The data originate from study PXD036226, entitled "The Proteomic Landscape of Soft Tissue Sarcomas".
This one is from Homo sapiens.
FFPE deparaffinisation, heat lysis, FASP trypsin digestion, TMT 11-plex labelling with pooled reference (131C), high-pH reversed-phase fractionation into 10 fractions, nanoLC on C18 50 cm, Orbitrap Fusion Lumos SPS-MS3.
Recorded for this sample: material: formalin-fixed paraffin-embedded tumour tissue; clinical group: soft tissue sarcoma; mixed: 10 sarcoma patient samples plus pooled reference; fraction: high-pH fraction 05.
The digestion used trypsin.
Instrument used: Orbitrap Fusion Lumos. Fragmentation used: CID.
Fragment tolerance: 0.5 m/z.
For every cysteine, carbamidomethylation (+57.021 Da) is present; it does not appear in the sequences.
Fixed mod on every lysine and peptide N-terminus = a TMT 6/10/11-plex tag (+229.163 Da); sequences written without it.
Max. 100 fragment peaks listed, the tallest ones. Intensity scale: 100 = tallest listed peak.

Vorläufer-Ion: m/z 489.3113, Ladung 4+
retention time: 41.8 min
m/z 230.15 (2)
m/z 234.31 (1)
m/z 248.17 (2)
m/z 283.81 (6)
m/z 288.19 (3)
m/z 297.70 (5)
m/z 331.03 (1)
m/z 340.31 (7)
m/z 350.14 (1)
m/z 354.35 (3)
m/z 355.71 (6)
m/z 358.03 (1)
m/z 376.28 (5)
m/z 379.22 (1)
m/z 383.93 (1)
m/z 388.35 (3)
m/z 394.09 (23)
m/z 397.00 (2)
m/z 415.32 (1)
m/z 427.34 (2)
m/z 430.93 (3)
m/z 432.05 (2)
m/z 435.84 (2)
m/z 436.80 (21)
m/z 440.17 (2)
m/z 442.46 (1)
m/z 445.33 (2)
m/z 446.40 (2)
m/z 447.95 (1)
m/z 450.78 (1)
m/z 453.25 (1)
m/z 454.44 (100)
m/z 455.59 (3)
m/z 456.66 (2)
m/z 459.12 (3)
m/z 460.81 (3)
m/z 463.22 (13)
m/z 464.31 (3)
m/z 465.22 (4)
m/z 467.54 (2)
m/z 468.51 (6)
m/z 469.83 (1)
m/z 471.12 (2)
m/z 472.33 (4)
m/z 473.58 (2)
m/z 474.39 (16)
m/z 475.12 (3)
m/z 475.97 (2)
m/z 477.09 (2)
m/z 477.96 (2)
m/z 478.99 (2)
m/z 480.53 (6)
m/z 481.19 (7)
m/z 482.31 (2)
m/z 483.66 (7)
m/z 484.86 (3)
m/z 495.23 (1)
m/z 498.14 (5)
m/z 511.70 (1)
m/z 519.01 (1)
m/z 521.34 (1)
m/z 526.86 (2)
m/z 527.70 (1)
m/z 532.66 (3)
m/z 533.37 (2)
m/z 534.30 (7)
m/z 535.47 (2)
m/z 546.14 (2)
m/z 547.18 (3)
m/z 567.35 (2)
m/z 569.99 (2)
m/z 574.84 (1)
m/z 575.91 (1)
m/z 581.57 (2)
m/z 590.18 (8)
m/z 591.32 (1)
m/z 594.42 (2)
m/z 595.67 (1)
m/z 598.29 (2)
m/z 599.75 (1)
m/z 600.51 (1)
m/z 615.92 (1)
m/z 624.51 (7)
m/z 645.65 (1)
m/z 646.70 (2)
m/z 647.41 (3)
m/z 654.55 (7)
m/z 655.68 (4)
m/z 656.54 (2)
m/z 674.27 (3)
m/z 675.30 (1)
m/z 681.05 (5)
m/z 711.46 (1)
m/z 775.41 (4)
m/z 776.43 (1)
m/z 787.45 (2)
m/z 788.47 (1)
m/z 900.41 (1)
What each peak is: 376.28 is y1, 463.22 is y2, 534.30 is y3, 647.41 is y4, 775.41 is y5, 624.51 is y7²⁺, 681.05 is y8²⁺, 454.44 is y8³⁺, 481.19 is b2, 594.42 is b3, 590.18 is b6²⁺, 394.09 is b6³⁺, 474.39 is b8³⁺, 436.80 is y6-H2O²⁺ or b7³⁺, 464.31 is y2 13C, 482.31 is b2 13C, 535.47 is y3 13C, 776.43 is y5 13C
Best hit: NHIIKDQLASK
Match confidence: 99%
Mods: only the fixed ones; Chemical formula: C79[13C]12H155N20[15N]3O23; Theoretical neutral mass: 1953.1980 Da; Precursor error: +9.3 ppm; Protein: Transforming growth factor-beta-induced protein ig-h3 (TGFBI, Q15582); Organism: Homo sapiens; Stretches of unproven order: N1-H2, K5-D6